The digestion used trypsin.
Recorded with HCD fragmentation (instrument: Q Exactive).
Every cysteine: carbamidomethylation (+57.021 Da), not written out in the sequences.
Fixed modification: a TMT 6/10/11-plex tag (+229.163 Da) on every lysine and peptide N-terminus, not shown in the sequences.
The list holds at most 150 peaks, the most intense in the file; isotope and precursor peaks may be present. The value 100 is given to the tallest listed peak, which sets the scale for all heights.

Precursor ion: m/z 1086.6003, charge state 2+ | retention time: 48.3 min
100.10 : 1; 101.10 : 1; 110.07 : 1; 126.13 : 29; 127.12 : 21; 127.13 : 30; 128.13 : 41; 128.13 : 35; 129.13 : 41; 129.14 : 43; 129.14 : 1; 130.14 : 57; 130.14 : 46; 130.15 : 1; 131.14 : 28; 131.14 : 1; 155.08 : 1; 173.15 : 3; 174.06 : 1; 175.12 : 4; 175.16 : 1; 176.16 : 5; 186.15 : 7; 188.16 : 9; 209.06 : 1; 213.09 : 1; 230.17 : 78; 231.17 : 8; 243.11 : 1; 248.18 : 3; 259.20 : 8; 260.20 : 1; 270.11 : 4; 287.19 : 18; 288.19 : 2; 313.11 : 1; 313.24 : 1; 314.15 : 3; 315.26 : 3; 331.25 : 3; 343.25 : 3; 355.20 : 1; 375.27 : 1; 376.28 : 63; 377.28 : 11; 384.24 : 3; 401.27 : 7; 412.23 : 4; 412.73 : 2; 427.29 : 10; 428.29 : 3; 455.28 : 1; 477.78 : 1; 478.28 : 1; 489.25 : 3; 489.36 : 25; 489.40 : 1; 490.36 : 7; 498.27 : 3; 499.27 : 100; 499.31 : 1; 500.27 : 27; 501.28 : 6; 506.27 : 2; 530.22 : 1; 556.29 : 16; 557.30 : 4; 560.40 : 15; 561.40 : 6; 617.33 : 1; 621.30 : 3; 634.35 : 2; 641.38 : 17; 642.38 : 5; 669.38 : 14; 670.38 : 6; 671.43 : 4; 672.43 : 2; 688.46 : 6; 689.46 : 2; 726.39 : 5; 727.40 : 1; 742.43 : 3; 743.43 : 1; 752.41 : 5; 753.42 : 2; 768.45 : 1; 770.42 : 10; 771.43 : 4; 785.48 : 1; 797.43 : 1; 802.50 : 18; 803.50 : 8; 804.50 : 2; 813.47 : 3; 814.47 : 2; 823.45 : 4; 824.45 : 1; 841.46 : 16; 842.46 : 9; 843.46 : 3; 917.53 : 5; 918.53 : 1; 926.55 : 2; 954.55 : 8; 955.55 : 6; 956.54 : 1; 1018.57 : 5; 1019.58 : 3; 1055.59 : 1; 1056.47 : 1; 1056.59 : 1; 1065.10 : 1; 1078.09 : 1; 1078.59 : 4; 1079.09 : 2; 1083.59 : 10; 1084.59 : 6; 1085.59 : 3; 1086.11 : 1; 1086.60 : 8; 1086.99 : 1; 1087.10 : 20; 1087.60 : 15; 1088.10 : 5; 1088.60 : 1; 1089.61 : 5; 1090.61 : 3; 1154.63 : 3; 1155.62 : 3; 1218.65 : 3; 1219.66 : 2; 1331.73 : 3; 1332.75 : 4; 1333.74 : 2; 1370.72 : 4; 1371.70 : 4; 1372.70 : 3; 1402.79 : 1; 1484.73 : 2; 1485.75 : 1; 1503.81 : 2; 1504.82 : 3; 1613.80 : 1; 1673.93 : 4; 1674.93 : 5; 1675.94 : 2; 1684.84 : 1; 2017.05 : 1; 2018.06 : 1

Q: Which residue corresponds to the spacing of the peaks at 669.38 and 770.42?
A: The gap equals 101.04 and corresponds to threonine (T), which has a residue mass of 101.05.

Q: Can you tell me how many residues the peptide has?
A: Peptide length = 17 residues.

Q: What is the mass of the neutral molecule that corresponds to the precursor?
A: Multiplying (m/z − 1.00728) by 2 gives a neutral mass of 2171.186 Da.

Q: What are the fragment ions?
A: y1 376.28, y2 489.36, y3 560.40, y4 688.46, y5 802.50, y6 917.53, y7 1018.57, y8 1089.61, y9 1218.65, y10 1331.73, y12^2 752.41, y14 1673.93, b1 287.19, b2 384.24, b3 499.27, b4 556.29, b5 669.38, b6 770.42, b7 841.46, b8 954.55, b9 1083.59, b10 1154.63, y4-NH3 671.43, y5-NH3 785.48, b7-H2O 823.45, a1 259.20, a5 641.38, a6 742.43, a7 813.47, a8 926.55, a9 1055.59, parent-NH3^2 1078.09, parent^2 1086.60, internal PD 213.09, internal NQ 243.11, internal PDG 270.11, internal NQA 314.15, tag ion 230.17, tag reporter 126.13, tag reporter 127.12, tag reporter 127.13, tag reporter 128.13, tag reporter 128.13, tag reporter 129.13, tag reporter 129.14, tag reporter 129.14, tag reporter 130.14, tag reporter 130.14, tag reporter 130.15, tag reporter 131.14, tag reporter 131.14, tag ion 13C 231.17, a1 13C 260.20, b1 13C 288.19, y1 13C 377.28, y2 13C 490.36, b3 13C 500.27, b3 13C2 501.28, b4 13C 557.30, y3 13C 561.40, a5 13C 642.38, b5 13C 670.38, y4-NH3 13C 672.43, y4 13C 689.46, a6 13C 743.43, b6 13C 771.43, y5 13C 803.50, y5 13C2 804.50, a7 13C 814.47, b7-H2O 13C 824.45, b7 13C 842.46, b7 13C2 843.46, y6 13C 918.53, b8 13C 955.55, y7 13C 1019.58, b9 13C 1084.59, b9 13C2 1085.59, parent^2 13C 1087.10, parent^2 13C2 1087.60, parent^2 13C3 1088.10, y8 13C 1090.61, b10 13C 1155.62, y9 13C 1219.66, y10 13C 1332.75, y14 13C 1674.93, y14 13C2 1675.94

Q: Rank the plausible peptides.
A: GPDGLTALEATDNQAIK, 99%

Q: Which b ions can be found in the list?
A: b1, b2, b3, b4, b5, b6, b7, b8, b9 and b10.

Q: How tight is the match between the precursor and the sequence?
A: Computed m/z 1086.5993, giving +1.0 ppm error.

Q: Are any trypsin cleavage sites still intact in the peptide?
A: No missed cleavages.